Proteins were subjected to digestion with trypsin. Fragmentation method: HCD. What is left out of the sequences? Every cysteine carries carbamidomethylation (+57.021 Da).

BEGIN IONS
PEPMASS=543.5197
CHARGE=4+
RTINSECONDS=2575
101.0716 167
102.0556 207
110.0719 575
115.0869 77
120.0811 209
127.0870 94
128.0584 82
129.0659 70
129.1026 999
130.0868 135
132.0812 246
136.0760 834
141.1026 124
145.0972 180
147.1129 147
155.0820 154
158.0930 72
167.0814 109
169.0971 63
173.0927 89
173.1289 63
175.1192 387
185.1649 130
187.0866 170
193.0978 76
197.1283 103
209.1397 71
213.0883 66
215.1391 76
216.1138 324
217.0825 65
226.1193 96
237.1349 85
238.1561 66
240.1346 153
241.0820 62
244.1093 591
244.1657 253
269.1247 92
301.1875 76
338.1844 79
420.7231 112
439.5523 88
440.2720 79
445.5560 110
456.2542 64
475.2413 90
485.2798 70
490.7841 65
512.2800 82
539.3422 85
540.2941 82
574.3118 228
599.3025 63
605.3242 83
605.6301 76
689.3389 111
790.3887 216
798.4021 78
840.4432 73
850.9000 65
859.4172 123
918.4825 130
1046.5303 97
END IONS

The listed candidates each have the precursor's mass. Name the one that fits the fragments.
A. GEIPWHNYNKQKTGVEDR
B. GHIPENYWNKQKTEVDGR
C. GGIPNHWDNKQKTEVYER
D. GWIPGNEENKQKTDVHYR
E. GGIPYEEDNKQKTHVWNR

Answer: D
Tally of matched b and y ions: 1 for A, 1 for B, 2 for C, 11 for D and 3 for E.

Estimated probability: 99%
What each peak is:
imm(Q)	101.0716
imm(E)	102.0556
imm(H)	110.0719
internal PG-CO	127.0870
imm(Y)	136.0760
internal PG	155.0820
y1-NH3	158.0930
y1	175.1192
internal VH-CO	209.1397
a2	216.1138
internal TD	217.0825
internal VH	237.1349
b2	244.1093
internal PGN	269.1247
y2	338.1844
y3	475.2413
y4	574.3118
y15(3+)	605.6301
y5	689.3389
y6	790.3887
y14-NH3(2+)	850.9000
y14(2+)	859.4172
y7	918.4825
y8	1046.5303